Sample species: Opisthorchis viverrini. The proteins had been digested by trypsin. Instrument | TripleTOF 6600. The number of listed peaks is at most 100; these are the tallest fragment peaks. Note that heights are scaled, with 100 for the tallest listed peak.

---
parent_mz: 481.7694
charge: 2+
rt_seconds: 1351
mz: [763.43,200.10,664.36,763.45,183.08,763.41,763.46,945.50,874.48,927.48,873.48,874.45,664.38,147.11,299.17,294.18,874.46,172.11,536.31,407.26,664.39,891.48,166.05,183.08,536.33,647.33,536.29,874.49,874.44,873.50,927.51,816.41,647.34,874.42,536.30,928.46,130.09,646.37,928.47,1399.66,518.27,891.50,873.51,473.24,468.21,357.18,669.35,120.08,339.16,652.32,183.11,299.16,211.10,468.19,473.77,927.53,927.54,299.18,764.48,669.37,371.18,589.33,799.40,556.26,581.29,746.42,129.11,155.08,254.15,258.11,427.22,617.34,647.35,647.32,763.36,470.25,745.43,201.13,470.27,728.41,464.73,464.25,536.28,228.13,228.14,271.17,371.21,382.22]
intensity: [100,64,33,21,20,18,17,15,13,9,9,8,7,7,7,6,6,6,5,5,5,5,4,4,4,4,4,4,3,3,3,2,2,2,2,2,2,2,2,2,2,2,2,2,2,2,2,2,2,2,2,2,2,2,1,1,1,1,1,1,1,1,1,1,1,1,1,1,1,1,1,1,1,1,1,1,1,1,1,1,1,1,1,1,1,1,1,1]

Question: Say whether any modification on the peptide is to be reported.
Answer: No.

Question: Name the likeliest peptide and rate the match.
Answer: AQVQELFK (almost certain, 99%)

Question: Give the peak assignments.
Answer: 147.11 (y1), 294.18 (y2), 407.26 (y3), 536.30 (y4), 664.36 (y5), 763.43 (y6), 382.22 (y6^2), 891.50 (y7), 200.10 (b2), 299.17 (b3), 427.22 (b4), 556.26 (b5), 669.37 (b6), 816.41 (b7), 130.09 (y1-NH3), 646.37 (y5-H2O), 647.34 (y5-NH3), 745.43 (y6-H2O), 746.42 (y6-NH3), 873.48 (y7-H2O), 874.46 (y7-NH3), 183.08 (b2-NH3), 652.32 (b6-NH3), 799.40 (b7-NH3), 172.11 (a2), 271.17 (a3), 473.24 (parent-NH3^2), 228.13 (internal QV), 258.11 (internal QE), 371.18 (internal QEL), 120.08 (Imm-F)

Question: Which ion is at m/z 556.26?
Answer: That's b5 at m/z 556.26, in other words the first 5 residues (AQVQE), charge 1+.

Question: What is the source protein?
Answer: Tetraspanin (T265_03113, A0A075AHU7), residues 133 to 140 (shared; other genes: 1).